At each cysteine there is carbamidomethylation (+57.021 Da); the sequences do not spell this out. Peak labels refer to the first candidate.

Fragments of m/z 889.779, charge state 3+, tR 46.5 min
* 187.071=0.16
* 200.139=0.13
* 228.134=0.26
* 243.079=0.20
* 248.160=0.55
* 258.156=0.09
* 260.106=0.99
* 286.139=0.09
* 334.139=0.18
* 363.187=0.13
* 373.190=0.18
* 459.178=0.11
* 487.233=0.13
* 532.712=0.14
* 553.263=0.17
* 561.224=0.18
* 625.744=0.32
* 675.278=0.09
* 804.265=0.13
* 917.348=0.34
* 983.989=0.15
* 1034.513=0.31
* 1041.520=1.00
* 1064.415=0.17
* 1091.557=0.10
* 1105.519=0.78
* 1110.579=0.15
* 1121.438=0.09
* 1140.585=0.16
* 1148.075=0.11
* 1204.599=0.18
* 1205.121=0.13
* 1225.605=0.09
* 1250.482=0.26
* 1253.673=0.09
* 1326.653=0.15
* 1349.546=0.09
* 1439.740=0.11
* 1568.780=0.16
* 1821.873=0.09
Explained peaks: 248.160 -> y(2)+ | 363.187 -> y(3)+ | 1110.579 -> y(9)+ | 1225.605 -> y(10)+ | 1326.653 -> y(11)+ | 1439.740 -> y(12)+ | 1568.780 -> y(13)+ | 983.989 -> y(17)++ | 1034.513 -> y(18)++ | 1148.075 -> y(20)++ | 260.106 -> b(2)+ | 373.190 -> b(3)+ | 487.233 -> b(4)+ | 243.079 -> b(2)-NH3+ | 200.139 -> int(IN-CO) | 228.134 -> int(IN)
Peptide: MQINITGQNVELTDSLREYVDTK - 0.99
Modified residues: none
Molecular formula: C113H187N31O41S
Theoretical neutral mass: 2666.3221 Da
Matched intensity: 42%
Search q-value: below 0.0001
Observed mass: 2666.315 Da

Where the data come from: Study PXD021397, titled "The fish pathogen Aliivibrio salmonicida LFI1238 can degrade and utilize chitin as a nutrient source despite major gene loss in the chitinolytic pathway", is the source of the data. This sample is of Aliivibrio salmonicida LFI1238 origin. Sample details: strain: LFI1238; medium: minimal medium with 1% beta-chitin as sole carbon source; time: mid-exponential phase. The peptides result from digestion with trypsin. MS instrument: Q Exactive | fragmentation: HCD.